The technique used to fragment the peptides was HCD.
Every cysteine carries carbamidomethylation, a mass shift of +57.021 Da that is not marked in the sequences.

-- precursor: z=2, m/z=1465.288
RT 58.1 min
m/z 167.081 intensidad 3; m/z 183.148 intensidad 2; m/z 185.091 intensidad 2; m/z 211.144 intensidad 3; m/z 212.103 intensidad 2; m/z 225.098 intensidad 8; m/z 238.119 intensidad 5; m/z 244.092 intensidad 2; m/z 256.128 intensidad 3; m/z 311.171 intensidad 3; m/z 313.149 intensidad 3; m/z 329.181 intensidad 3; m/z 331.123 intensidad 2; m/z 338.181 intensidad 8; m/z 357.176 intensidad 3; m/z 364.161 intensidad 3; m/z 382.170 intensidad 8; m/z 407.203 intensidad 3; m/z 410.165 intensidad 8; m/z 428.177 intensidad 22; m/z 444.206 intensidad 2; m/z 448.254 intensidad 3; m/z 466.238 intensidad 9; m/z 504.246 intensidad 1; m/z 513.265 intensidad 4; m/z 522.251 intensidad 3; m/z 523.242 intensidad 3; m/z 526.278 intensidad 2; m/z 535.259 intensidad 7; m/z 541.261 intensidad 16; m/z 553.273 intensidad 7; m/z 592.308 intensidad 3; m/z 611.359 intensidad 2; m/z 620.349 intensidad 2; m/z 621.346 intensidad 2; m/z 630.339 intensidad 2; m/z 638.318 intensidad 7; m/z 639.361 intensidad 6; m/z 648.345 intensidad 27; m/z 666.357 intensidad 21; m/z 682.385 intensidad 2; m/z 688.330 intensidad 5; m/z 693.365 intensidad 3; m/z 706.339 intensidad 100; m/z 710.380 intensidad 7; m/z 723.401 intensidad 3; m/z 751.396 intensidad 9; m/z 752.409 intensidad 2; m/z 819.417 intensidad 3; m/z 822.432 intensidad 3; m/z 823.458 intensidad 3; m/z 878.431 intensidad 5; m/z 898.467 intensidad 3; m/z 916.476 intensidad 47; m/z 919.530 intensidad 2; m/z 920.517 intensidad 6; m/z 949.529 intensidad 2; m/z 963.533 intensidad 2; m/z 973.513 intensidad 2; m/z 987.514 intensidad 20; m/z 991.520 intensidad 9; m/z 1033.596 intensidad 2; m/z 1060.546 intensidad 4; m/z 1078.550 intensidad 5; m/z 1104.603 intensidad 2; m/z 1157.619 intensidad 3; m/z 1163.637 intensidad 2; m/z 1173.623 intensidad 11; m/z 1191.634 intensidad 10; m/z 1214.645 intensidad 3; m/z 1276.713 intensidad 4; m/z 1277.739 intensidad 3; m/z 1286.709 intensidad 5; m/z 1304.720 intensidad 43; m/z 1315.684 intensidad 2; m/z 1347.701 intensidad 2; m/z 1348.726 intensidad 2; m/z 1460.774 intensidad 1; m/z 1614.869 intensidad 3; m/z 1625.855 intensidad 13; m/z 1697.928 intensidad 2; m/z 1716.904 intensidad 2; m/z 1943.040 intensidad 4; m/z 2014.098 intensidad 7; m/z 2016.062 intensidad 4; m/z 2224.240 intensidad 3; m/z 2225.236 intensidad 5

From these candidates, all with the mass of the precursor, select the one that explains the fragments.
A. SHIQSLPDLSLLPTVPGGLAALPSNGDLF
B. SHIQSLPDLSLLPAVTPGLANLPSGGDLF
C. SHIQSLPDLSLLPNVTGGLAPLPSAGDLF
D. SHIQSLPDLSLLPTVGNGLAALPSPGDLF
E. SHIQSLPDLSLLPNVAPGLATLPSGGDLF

C fits best.

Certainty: 0.99
Peaks accounted for: 706.339 [y7], 916.476 [y9], 1304.720 [b12], 648.345 [b6-H2O], 428.177 [int PSAGD], 666.357 [b6], 987.514 [y10], 541.261 [int PSAGDL], 1625.855 [y17], 1173.623 [b11-H2O], 1191.634 [b11], 466.238 [b4], 991.520 [b9], 338.181 [b3], 225.098 [b2], 553.273 [b5], 2014.098 [b20], 535.259 [b5-H2O], 1078.550 [b10], 688.330 [y7-H2O], 878.431 [b8], 1286.709 [b12-H2O], 2225.236 [b22 13C], 238.119 [int PSA-H2O], 1060.546 [b10-H2O], 1943.040 [b19], 1214.645 [y13], 329.181 [int IQS], 2224.240 [b22], 311.171 [int PNV], 522.251 [y5], 211.144 [int LP], 819.417 [y8], 256.128 [int PSA], 1614.869 [b15], 167.081 [int PS-H2O], 357.176 [int AGDL], 1157.619 [y12], 898.467 [y9-H2O], 313.149 [int PSAG], 183.148 [int LP-CO], 973.513 [b9-H2O], 244.092 [int AGD], 1315.684 [y14], 185.091 [int PS], 212.103 [int PN], 331.123 [int SAGD], 1163.637 [a11], 1697.928 [b16-H2O], 504.246 [y5-H2O]